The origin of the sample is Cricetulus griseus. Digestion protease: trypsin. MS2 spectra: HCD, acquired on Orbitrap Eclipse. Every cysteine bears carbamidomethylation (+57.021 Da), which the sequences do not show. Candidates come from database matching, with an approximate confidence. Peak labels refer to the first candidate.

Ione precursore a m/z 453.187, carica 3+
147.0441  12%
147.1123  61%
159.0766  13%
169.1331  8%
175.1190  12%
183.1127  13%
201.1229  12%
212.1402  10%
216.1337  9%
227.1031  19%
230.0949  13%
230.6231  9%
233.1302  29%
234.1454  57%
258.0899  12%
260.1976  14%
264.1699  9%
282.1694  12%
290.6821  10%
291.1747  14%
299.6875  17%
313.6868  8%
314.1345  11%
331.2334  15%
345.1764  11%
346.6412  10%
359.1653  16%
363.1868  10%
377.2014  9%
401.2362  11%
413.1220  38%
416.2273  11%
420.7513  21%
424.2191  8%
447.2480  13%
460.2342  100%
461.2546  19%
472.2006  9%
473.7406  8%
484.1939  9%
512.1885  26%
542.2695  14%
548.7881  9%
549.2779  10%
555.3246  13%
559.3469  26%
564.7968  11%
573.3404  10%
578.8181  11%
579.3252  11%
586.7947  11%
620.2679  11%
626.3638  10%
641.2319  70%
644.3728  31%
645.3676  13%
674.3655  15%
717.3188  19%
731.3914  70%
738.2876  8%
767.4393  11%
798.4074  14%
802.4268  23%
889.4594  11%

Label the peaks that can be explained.
147.1123 = y1, 216.1337 = y2-H2O, 230.6231 = y4²⁺, 234.1454 = y2, 314.1345 = internal-PES, 345.1764 = y3-H2O, 359.1653 = y6²⁺, 363.1868 = y3, 413.1220 = b3, 460.2342 = y4, 484.1939 = a4, 512.1885 = b4, 620.2679 = y5, 641.2319 = b5, 717.3188 = y6, 738.2876 = b6

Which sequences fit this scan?
DCHVEPCPESK
Match probability: 0.99
Also possible: nothing close

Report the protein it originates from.
ERO1-like protein beta isoform X1 (Ero1b, A0A8C2N4H7), residues 94 to 104.